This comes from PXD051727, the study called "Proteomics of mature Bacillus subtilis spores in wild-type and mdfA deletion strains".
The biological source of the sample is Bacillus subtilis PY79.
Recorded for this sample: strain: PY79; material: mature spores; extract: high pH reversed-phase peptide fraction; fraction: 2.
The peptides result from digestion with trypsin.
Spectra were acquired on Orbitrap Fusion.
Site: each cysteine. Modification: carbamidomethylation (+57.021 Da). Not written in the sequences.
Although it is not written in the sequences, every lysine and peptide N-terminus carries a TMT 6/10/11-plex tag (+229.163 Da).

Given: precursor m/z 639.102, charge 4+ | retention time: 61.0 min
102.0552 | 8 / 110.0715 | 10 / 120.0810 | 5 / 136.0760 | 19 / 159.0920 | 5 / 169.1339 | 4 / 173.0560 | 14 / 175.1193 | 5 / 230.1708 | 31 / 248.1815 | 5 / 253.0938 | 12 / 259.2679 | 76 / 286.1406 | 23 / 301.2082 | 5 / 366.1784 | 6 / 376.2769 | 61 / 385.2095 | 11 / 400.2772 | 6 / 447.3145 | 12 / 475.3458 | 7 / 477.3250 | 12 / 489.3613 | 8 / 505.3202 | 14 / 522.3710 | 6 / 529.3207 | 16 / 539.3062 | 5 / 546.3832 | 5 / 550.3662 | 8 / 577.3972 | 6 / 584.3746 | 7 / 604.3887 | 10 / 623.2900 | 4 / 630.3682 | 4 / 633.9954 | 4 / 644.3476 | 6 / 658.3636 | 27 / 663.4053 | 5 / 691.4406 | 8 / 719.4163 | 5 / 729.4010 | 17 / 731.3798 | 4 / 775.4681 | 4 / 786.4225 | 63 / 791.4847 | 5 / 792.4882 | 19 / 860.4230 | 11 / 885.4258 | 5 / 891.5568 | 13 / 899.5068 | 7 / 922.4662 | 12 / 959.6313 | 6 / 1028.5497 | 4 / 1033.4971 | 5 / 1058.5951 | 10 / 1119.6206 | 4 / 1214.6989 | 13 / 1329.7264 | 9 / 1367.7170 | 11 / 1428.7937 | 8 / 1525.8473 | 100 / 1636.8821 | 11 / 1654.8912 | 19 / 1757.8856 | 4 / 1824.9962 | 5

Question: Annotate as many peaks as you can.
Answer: y1 +K (376.2769), y2 +E (505.3202), y3 +V (604.3887), y4 +D (719.4163), y7 +PEI (1058.5951), y8 +R (1214.6989), y9 +D (1329.7264), y10 +V (1428.7937), y11 +P (1525.8473), y12 +E (1654.8912), y14 +GI (1824.9962), b1 +A (301.2082), b2 +V (400.2772), b3 +E (529.3207), b4 +E (658.3636), b5 +A (729.4010), b6 +G (786.4225), b7 +I (899.5068), b8 +E (1028.5497), y12-H2O (1636.8821), a4 (630.3682), immonium E (102.0552), whole tag (230.1708)

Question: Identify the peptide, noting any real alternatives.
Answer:
1) AVEEAGIEPVDRPEIDVEK | high, 99%

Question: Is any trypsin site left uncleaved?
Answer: Zero missed sites.

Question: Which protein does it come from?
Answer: Trigger factor (tig, P80698), residues 79 to 97.